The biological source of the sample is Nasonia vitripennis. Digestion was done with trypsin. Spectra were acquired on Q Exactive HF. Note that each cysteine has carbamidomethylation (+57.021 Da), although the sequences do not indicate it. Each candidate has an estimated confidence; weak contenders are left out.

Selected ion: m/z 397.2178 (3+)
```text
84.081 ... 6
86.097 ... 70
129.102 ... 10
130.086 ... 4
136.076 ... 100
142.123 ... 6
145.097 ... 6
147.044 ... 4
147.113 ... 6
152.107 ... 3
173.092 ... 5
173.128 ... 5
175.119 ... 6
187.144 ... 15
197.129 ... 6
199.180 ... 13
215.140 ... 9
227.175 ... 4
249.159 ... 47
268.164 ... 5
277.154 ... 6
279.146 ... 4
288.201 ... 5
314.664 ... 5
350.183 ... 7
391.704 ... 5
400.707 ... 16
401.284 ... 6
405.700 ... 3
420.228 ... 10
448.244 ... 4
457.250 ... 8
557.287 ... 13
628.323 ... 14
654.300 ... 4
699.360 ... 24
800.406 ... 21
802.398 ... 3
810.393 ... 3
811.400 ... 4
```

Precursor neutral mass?
1188.632 Da, from (m/z − 1.00728) × 3.

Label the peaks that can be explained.
mz,ion
147.113,y1
420.228,y3
557.287,y4
279.146,y4²⁺
628.323,y5
314.664,y5²⁺
699.360,y6
350.183,y6²⁺
800.406,y7
400.707,y7²⁺
457.250,y8²⁺
277.154,b2
129.102,y1-H2O
130.086,y1-NH3
391.704,y7-H2O²⁺
448.244,y8-H2O²⁺
249.159,a2
145.097,TA-CO internal
173.092,TA internal
187.144,LT-CO internal
197.129,LT-H2O internal
199.180,IL-CO internal
215.140,LT internal
227.175,IL internal
84.081,imm K-NH3
86.097,imm L/I
136.076,imm Y

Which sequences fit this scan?
1) YILTAAHCLK	confident, 99%

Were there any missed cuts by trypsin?
Missed cleavages: none.

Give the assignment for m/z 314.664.
m/z 314.664 is labelled y5²⁺, which refers to the last 5 residues (AHCLK), charge 2+.

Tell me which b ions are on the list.
b2.